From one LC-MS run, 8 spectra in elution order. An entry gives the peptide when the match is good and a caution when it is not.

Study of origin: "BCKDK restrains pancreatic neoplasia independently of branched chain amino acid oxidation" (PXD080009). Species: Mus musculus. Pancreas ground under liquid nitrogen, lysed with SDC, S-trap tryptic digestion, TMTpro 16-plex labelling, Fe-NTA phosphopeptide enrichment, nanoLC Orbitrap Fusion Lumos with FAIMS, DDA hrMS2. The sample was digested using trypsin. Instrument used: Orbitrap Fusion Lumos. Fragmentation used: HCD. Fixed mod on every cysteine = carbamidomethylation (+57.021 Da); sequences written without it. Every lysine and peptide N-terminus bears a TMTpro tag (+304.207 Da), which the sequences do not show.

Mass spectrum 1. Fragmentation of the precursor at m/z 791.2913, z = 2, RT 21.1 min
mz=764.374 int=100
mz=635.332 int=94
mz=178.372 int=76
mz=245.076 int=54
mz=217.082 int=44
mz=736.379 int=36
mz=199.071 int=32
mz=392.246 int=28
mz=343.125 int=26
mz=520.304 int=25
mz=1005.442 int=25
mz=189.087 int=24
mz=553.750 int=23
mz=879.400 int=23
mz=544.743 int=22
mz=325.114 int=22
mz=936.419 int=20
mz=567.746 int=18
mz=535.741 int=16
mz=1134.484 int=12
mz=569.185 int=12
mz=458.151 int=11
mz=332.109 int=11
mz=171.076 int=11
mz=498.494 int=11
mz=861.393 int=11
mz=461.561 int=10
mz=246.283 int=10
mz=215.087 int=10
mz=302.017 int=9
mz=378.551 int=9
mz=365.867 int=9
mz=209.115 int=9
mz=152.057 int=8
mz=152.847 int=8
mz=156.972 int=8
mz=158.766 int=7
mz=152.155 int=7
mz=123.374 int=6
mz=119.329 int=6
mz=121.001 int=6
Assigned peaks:
189.09 internal-ES-CO
199.07 internal-ES-H2O
217.08 internal-ES
245.08 y2-H2O
332.11 y3-H2O
392.25 b1
520.30 b2
635.33 b3
736.38 a4
764.37 b4
861.39 b5-H2O
879.40 b5
936.42 b6
1005.44 b7-H3PO4
1134.48 b8-H3PO4
What it could be:
* SQDEDGS[Phospho]ESED (prob. 95%)

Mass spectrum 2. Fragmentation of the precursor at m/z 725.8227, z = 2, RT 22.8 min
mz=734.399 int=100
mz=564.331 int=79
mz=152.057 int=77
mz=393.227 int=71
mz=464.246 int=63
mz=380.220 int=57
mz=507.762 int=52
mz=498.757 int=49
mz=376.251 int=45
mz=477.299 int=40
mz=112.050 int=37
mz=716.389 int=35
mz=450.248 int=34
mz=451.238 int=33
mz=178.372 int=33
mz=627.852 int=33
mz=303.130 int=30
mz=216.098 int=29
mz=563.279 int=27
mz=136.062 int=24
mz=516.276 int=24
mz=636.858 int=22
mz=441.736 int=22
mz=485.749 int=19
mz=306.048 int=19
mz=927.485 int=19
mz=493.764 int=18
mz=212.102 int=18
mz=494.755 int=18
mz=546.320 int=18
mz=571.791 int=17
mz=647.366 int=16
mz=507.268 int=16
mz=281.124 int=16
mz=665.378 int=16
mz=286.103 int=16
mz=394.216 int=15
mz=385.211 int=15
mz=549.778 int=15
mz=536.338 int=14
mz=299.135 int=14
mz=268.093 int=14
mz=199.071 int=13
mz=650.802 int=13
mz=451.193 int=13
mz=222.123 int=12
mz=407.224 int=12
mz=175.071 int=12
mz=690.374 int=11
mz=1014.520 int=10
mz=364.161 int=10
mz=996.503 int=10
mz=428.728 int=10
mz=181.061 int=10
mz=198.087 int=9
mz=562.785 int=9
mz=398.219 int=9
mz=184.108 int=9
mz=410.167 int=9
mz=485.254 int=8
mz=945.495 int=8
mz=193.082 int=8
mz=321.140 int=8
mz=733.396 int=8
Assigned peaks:
175.07 y2-H2O
193.08 y2
281.12 internal-PNS-H2O
299.14 internal-PNS
303.13 y3-H2O
321.14 y3
376.25 b1
477.30 b2
536.34 a3
546.32 b3-H2O
564.33 b3
647.37 b4-H2O
665.38 b4
734.40 b5-H3PO4
945.50 b7-H3PO4
What it could be:
* ATSTS[Phospho]PNSQSS (prob. 90%)
* ATSTSPNS[Phospho]QSS (prob. 5%)
Positional isomers that this scan does not fully resolve.

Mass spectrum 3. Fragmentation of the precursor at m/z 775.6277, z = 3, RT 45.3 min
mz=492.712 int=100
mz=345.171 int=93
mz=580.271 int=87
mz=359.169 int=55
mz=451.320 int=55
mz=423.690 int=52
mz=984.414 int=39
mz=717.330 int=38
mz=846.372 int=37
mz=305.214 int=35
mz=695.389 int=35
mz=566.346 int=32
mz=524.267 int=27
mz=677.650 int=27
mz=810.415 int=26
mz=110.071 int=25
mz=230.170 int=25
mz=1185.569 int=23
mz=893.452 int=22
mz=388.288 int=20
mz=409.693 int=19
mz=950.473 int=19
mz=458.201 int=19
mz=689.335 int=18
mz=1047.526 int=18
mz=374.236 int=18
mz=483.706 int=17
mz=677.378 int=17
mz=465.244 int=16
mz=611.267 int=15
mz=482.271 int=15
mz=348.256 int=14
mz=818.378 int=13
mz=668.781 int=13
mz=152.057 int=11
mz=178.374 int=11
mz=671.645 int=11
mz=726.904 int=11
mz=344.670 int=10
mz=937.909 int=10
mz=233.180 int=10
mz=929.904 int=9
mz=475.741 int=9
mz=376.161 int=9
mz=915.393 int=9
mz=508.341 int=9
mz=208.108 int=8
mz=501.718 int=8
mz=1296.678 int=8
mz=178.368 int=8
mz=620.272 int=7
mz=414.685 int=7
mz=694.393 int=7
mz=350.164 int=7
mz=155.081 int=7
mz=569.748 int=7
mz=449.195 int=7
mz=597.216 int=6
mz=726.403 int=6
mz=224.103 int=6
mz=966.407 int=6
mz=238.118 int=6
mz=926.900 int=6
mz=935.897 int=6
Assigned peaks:
110.07 imm. H
155.08 internal-PG
305.21 intact tag
350.16 b3-H2O^2
359.17 b3^2
414.69 b4-H2O^2
423.69 b4^2
451.32 y1
458.20 b5-H3PO4^2
465.24 b1
475.74 y6-H3PO4^2
524.27 y7-H3PO4^2
566.35 y2
580.27 b2
677.38 y3-H2O
689.34 a3
695.39 y3
717.33 b3
810.42 y4
818.38 a4
846.37 b4
893.45 y5-H3PO4
915.39 b5-H3PO4
950.47 y6-H3PO4
1047.53 y7-H3PO4
What it could be:
* CDHES[Phospho]S[Phospho]PGT[Phospho]DEDK (prob. 99%)

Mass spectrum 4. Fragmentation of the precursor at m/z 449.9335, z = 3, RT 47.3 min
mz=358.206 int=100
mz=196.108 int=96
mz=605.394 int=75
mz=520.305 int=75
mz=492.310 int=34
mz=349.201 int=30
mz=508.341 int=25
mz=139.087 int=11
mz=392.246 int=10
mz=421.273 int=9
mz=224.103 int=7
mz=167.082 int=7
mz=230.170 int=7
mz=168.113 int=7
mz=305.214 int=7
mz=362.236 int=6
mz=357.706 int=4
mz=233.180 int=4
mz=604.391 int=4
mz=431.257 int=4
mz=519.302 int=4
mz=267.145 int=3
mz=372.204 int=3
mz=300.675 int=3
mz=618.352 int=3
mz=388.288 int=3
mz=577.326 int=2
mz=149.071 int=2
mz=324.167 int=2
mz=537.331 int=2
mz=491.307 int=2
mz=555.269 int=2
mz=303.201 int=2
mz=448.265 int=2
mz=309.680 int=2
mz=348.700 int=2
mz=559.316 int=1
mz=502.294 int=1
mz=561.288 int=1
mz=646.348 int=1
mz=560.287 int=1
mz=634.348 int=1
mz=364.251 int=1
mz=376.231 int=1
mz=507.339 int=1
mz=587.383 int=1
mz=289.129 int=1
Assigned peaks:
139.09 internal-S[Dehydrated]P-CO
149.07 internal-S[Dehydrated]P-H2O
167.08 internal-S[Dehydrated]P
224.10 internal-GS[Dehydrated]P
303.20 y3^2
305.21 intact tag
364.25 a1
392.25 b1
421.27 a2
431.26 b2-H2O
492.31 a3
502.29 b3-H2O
508.34 y2
520.31 b3
559.32 b4-H2O
577.33 b4
587.38 y3-H2O
605.39 y3
618.35 a5
646.35 b5
What it could be:
* SGAGS[Dehydrated]PPGK (prob. 85%)

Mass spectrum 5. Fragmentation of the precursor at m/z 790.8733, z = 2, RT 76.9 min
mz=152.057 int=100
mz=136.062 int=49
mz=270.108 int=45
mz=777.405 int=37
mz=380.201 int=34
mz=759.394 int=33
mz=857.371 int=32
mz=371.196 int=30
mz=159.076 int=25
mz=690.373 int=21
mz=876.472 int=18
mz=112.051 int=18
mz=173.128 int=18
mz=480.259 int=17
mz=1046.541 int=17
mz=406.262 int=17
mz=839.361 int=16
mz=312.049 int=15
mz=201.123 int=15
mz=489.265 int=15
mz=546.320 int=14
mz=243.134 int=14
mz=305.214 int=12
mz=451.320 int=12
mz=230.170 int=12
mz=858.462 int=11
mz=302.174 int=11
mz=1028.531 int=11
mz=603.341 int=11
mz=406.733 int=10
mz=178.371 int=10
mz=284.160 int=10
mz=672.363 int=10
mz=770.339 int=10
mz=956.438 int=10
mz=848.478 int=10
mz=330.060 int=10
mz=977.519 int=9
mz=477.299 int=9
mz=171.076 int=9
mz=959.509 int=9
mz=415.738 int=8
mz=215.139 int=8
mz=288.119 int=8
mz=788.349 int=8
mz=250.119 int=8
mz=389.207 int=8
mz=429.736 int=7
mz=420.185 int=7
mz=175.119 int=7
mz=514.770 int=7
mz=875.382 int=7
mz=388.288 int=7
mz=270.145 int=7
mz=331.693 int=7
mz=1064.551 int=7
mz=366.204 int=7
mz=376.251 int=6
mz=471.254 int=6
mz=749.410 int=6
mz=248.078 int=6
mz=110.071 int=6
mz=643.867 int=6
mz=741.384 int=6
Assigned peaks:
159.08 y2-H2O
288.12 y3-H2O
305.21 intact tag
406.26 b1
477.30 b2
546.32 b3-H3PO4
603.34 b4-H3PO4
690.37 b5-H3PO4
770.34 b5-H2O
777.41 b6-H3PO4
788.35 b5
857.37 b6-H2O
875.38 b6
876.47 b7-H3PO4
956.44 b7-H2O
977.52 b8-H3PO4
1064.55 b9-H3PO4
What it could be:
* TAS[Phospho]GSSVTSLEGT (prob. 99%)

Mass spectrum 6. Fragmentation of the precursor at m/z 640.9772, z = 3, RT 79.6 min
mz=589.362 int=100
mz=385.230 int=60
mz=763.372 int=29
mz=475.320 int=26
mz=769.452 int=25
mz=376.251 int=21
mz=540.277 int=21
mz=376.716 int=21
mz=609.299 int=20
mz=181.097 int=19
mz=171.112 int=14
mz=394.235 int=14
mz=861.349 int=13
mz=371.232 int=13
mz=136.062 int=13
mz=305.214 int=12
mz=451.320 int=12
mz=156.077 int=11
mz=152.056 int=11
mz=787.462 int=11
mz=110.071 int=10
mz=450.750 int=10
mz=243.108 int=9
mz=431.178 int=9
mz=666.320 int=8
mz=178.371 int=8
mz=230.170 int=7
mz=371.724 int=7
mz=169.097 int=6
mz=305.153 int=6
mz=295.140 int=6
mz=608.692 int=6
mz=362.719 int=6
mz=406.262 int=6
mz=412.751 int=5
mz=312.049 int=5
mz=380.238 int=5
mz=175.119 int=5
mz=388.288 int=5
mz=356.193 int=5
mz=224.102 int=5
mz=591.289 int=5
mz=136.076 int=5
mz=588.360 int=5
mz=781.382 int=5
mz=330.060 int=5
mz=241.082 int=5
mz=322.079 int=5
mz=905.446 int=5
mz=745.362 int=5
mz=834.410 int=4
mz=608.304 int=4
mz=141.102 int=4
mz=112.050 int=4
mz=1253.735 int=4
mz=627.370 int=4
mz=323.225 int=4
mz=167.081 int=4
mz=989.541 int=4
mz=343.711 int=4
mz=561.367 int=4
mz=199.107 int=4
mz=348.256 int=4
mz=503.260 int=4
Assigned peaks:
110.07 imm. H
141.10 internal-AP-CO
156.08 y1
169.10 internal-AP
171.11 internal-PT-CO
181.10 internal-PT-H2O
199.11 internal-PT
243.11 y2
305.15 y6-H3PO4^2
305.21 intact tag
322.08 internal-PGS[Phospho]
348.26 a1
356.19 y3
376.25 b1
431.18 y8^2
475.32 b2
540.28 y5
561.37 a3
589.36 b3
609.30 y6-H3PO4
666.32 y7-H3PO4
763.37 y8-H3PO4
769.45 b5-H2O
787.46 b5
834.41 y9-H3PO4
861.35 y8
905.45 y10-H3PO4
989.54 b7
What it could be:
* AVNPTMAAPGS[Phospho]PSLSH (prob. 98%)

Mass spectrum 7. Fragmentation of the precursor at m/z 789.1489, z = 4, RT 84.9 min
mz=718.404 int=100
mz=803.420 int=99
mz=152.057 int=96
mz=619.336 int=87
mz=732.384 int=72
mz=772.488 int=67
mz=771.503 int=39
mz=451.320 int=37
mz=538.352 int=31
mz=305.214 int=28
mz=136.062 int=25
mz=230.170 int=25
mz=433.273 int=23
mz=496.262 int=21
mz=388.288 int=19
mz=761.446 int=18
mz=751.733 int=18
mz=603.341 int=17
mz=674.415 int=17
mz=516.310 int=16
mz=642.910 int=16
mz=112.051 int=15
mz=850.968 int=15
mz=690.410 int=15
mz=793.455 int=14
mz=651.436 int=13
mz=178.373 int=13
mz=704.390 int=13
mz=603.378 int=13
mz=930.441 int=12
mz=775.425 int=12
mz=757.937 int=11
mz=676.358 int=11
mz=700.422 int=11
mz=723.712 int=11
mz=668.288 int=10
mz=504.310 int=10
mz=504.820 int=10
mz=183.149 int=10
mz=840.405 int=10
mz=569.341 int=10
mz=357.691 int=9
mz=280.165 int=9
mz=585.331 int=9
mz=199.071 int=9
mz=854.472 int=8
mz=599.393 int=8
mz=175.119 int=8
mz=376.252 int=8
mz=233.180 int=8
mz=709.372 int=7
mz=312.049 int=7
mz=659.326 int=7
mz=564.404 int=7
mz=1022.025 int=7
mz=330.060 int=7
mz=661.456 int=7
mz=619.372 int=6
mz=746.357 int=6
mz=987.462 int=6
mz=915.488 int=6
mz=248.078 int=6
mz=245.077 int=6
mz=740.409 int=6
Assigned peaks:
305.21 intact tag
451.32 y1
516.31 b2
538.35 y2
585.33 b3-H2O
599.39 y5^2
603.34 b3
642.91 y6^2
651.44 y3
700.42 y7^2
704.39 a4
732.38 b4
757.94 y8^2
775.43 a5
793.46 y9^2
803.42 b5
850.97 y10^2
915.49 y11^2
1022.03 y14-H3PO4^2
What it could be:
* PNSEAPLS[Phospho]GSEDADDSNKLSK (prob. 60%)
* PNSEAPLSGS[Phospho]EDADDSNKLSK (prob. 35%)
Positional isomers that this scan does not fully resolve.

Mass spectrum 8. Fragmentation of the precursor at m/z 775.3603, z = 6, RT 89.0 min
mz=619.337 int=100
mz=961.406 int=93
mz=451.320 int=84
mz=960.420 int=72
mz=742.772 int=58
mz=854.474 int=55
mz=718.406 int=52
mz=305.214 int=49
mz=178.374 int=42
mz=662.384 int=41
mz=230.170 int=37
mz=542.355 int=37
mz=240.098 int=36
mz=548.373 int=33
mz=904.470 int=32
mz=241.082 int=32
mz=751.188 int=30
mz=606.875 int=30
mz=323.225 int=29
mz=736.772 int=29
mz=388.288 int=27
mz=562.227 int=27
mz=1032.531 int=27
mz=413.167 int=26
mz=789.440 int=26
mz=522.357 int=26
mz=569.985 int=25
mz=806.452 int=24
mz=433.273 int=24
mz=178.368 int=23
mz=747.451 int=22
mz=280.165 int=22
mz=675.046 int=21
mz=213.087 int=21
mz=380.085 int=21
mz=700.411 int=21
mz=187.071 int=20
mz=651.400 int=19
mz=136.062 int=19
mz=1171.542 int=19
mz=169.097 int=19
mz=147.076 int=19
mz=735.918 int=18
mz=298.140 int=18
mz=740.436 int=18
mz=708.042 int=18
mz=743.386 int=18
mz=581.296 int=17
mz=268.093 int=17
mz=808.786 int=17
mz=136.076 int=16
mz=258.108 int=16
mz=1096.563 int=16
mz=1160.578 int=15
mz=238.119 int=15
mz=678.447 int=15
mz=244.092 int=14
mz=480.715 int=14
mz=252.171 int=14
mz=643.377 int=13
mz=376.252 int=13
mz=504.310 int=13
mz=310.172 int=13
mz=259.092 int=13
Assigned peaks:
298.14 internal-PAE
305.21 intact tag
413.17 internal-PAEN[Deamidated]
433.27 b1
451.32 y1
504.31 b2
522.36 y2
542.36 y4^2
606.88 y5^2
619.34 b3
651.40 y3
718.41 b4
735.92 y7^2
789.44 b5
854.47 y10-H2O^2
904.47 b6
1032.53 b7
1160.58 b8
What it could be:
* QADVADQQT[Phospho]T[Phospho]ELPAEN[Deamidated]GETENQSPASEEEKEAK (prob. 35%)
* QADVADQQTTELPAENGETENQS[Phospho]PAS[Phospho]EEEKEAK selected as M+1 (prob. 25%)
* QADVADQQTT[Phospho]ELPAENGETENQSPAS[Phospho]EEEKEAK selected as M+1 (prob. 5%)
* QADVADQQT[Phospho]T[Phospho]ELPAENGETEN[Deamidated]QSPASEEEKEAK (prob. 5%)